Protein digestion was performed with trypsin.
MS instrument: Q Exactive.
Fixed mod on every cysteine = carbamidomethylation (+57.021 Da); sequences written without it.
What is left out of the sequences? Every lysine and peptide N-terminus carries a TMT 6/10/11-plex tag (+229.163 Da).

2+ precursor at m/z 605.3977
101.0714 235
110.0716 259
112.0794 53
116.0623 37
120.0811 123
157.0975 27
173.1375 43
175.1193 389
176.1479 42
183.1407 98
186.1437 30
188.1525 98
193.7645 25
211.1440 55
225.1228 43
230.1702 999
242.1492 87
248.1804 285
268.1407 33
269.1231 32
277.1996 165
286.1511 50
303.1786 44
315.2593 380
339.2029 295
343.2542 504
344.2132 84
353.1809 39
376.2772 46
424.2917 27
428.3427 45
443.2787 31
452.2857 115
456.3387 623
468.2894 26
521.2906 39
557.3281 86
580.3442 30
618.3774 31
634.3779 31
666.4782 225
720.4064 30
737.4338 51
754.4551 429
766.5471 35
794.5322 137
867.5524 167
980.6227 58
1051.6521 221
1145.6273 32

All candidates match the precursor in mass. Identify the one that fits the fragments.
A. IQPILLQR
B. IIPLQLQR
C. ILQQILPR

The answer is B, IIPLQLQR. Matching b and y ions: 5 for A, 8 for B and 5 for C.

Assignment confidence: 0.99
Peak annotations: 175.1193 = y1 | 303.1786 = y2 | 754.4551 = y6 | 867.5524 = y7 | 343.2542 = b1 | 456.3387 = b2 | 666.4782 = b4 | 794.5322 = b5 | 286.1511 = y2-NH3 | 737.4338 = y6-NH3 | 315.2593 = a1 | 428.3427 = a2 | 211.1440 = internal-IP | 242.1492 = internal-LQ | 339.2029 = internal-PLQ | 452.2857 = internal-IPLQ | 580.3442 = internal-PLQLQ | 101.0714 = Imm-Q | 230.1702 = tag ion